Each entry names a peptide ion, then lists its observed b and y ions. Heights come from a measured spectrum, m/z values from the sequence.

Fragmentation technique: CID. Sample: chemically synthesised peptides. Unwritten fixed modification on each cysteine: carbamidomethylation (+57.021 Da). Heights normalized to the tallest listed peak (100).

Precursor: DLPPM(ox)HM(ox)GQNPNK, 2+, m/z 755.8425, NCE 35
<pre>
229.118   1 "b2"
261.156   1 "y2"
326.171   1 "b3"
358.208   3 "y3"
423.224   1 "b4"
471.217   1 "y8 2+"
472.251   1 "y4"
520.220   1 "b9 2+"
544.734   1 "y9 2+"
570.259   1 "b5"
577.242   1 "b10 2+"
593.261   2 "y10 2+"
600.310   1 "y5"
641.787   100 "y11 2+"
657.331   2 "y6"
682.790   2 "b12 2+"
698.329   52 "y12 2+"
707.318   3 "b6"
804.367   1 "y7"
854.354   1 "b7"
911.375   1 "b8"
941.426   2 "y8"
1039.434   2 "b9"
1153.476   4 "b10"
1185.514   4 "y10"
1282.567   1 "y11"
1364.572   1 "b12"
</pre>

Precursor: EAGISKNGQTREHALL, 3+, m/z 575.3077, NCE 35
<pre>
201.087   3 "b2"
227.145   1 "y4 2+"
245.186   13 "y2"
258.108   3 "b3"
316.223   3 "y3"
371.193   3 "b4"
379.196   1 "b8 2+"
420.240   3 "y7 2+"
443.225   2 "b9 2+"
453.282   13 "y4"
458.225   5 "b5"
493.749   5 "b10 2+"
512.780   7 "y9 2+"
582.325   1 "y5"
586.320   1 "b6"
633.849   7 "y11 2+"
636.321   3 "b12 2+"
677.365   46 "y12 2+"
700.362   1 "b7"
704.850   30 "b13 2+"
733.907   7 "y13 2+"
738.426   8 "y6"
740.369   100 "b14 2+"
757.384   1 "b8"
762.418   41 "y14 2+"
796.911   24 "b15 2+"
839.473   4 "y7"
986.490   1 "b10"
1024.553   1 "y9"
1138.596   1 "y10"
</pre>

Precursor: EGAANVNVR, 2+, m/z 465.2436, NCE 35
<pre>
175.119   27 "y1"
187.071   3 "b2"
244.153   1 "y4 2+"
258.108   6 "b3"
274.187   29 "y2"
301.174   2 "y5 2+"
329.146   6 "b4"
336.693   10 "y6 2+"
372.212   9 "y7 2+"
388.230   100 "y3"
400.722   2 "y8 2+"
443.188   4 "b5"
487.299   89 "y4"
542.257   4 "b6"
601.342   52 "y5"
656.300   2 "b7"
672.379   18 "y6"
743.416   3 "y7"
755.368   2 "b8"
800.437   1 "y8"
</pre>

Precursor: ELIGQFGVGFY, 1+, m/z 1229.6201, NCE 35
<pre>
356.218   1 "b3"
386.171   1 "y3"
413.239   1 "b4"
485.239   2 "y4"
541.298   2 "b5"
542.261   5 "y5"
688.366   21 "b6"
689.329   32 "y6"
745.388   9 "b7"
817.388   7 "y7"
844.456   58 "b8"
874.409   21 "y8"
901.478   22 "b9"
987.493   16 "y9"
1048.546   100 "b10"
1100.578   1 "y10"
</pre>